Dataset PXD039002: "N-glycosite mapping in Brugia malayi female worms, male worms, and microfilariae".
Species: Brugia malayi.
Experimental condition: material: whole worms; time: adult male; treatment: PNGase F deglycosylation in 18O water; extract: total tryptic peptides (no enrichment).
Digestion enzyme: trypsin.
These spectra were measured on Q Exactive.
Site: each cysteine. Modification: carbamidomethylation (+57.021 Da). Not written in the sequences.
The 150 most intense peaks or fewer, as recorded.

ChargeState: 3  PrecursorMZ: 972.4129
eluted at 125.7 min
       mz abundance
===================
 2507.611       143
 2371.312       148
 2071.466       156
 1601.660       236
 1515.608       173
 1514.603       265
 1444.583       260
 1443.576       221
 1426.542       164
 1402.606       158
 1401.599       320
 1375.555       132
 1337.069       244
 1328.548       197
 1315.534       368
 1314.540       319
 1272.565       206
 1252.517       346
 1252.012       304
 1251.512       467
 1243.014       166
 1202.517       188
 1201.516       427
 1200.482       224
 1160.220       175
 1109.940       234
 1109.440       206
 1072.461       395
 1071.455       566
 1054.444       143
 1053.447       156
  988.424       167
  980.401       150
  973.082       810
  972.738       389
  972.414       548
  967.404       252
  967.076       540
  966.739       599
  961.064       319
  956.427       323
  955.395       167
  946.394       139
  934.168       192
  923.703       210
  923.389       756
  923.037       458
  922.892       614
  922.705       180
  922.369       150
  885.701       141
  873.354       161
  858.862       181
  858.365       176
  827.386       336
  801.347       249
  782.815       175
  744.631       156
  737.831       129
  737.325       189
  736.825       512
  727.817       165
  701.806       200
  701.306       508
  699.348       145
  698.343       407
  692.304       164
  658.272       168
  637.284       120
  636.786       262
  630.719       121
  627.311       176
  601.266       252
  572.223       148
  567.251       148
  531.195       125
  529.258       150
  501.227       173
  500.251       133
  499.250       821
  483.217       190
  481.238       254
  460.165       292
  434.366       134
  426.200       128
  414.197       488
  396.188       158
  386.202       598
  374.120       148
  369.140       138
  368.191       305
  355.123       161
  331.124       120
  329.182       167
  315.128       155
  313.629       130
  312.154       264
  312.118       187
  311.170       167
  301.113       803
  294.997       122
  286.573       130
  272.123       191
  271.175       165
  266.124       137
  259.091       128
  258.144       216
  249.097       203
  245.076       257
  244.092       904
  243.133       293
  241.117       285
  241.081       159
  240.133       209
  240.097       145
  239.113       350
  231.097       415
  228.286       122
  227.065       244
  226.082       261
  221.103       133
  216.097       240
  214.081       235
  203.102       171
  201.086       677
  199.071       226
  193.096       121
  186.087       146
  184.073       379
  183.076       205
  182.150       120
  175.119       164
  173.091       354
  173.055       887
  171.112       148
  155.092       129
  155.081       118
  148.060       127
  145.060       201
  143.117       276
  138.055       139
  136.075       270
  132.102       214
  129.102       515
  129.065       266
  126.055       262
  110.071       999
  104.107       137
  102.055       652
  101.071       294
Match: DGAGLSDQEKAEAEAENEDEEAQHTEL
Assignment confidence: 99%
Lower-ranked matches: none
Modifications: none; Calculated mass: 2914.2224 Da; Explained intensity: 71%; Bonds covered: 20 of 26; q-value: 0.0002; Protein match: Protein disulfide-isomerase (pdi, A0A1S0S010); Neutral mass: 2914.217 Da; Residues the ladder does not order: D1-G2, D7-E9, K10-A11, H24-E26
Peak annotations: y1 (132.102); y4 (499.250); y5 (627.311); y6 (698.343); y7 (827.386); y8 (956.427); y9 (1071.455); y11 (1314.540); y12 (1443.576); y13 (1514.603); y16(2+) (922.369); y22(2+) (1251.512); b2 (173.055); b3 (244.092); b4 (301.113); b5 (414.197); b6 (501.227); b9 (873.354); b12 (1201.516); b12(2+) (601.266); b13 (1272.565); b13(2+) (636.786); b14 (1401.599); b14(2+) (701.306); b15(2+) (736.825); b16(2+) (801.347); b17(2+) (858.365); b18(2+) (922.892); b19(2+) (980.401); b21(2+) (1109.440); y2-18 (243.133); y4-18 (481.238); y9-18 (1053.447); y12-17 (1426.542); y22-17(2+) (1243.014); b3-18 (226.082); b5-18 (396.188); b6-18 (483.217); b14-18(2+) (692.304); b15-18(2+) (727.817); a2 (145.060); a3 (216.097); a5 (386.202); parent-17(3+) (966.739); parent(3+) (972.414); int. GA (129.065); int. GL-28 (143.117); int. GL (171.112); int. AE-28 (173.091); int. AE-18 (183.076); int. GAG (186.087); int. AE (201.086); int. TE-28 (203.102); int. HT-18 (221.103); int. ED-18 (227.065); int. TE (231.097); int. HT (239.113); int. EK-18 (240.133); int. EE-18 (241.081); int. ED (245.076); int. EK (258.144); int. EE (259.091); int. QH (266.124); int. AEA (272.123); int. EKA-18 (311.170); int. AEN (315.128); int. EKA (329.182); int. SDQ (331.124); int. EDE (374.120); int. SDQE (460.165); immonium Q (101.071); immonium E (102.055); immonium H (110.071); y4 M+1 (500.251); b13(2+) M+1 (637.284); y6 M+1 (699.348); b14(2+) M+1 (701.806); b15(2+) M+1 (737.325); b15(2+) M+2 (737.831); b17(2+) M+1 (858.862); b18(2+) M+1 (923.389); parent-17(3+) M+1 (967.076); parent-17(3+) M+2 (967.404); y9-18 M+1 (1054.444); y9 M+1 (1072.461); b21(2+) M+1 (1109.940); b12 M+1 (1202.517); y22(2+) M+1 (1252.012); y22(2+) M+2 (1252.517); y11 M+1 (1315.534); b14 M+1 (1402.606); y12 M+1 (1444.583); y13 M+1 (1515.608)